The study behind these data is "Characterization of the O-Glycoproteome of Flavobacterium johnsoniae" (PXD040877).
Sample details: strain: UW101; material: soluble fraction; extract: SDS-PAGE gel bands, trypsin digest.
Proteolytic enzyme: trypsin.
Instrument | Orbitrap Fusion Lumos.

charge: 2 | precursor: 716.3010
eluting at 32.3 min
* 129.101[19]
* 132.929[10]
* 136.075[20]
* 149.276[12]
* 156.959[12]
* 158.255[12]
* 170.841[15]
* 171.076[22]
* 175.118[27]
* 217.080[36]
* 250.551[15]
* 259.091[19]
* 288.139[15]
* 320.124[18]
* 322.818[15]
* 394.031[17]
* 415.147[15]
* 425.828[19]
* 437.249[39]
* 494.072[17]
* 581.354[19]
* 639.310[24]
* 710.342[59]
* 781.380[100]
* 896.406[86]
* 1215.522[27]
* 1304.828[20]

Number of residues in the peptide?
It contains 13 residues.

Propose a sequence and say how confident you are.
TDDGFDAASDYVR, secure, 99%

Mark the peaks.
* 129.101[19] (?)
* 132.929[10] (?)
* 136.075[20] (immonium Y)
* 149.276[12] (?)
* 156.959[12] (?)
* 158.255[12] (?)
* 170.841[15] (?)
* 171.076[22] (?)
* 175.118[27] (y1)
* 217.080[36] (b2)
* 250.551[15] (?)
* 259.091[19] (?)
* 288.139[15] (?)
* 320.124[18] (int. DGF)
* 322.818[15] (?)
* 394.031[17] (?)
* 415.147[15] (?)
* 425.828[19] (?)
* 437.249[39] (y3)
* 494.072[17] (?)
* 581.354[19] (?)
* 639.310[24] (y5)
* 710.342[59] (y6)
* 781.380[100] (y7)
* 896.406[86] (y8)
* 1215.522[27] (y11)
* 1304.828[20] (?)

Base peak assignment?
m/z 781.380 is due to y7, that is, the last 7 residues (AASDYVR), charge 1+.

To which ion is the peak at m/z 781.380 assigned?
mz=781.380; ion=y7; description=the last 7 residues (AASDYVR), charge 1+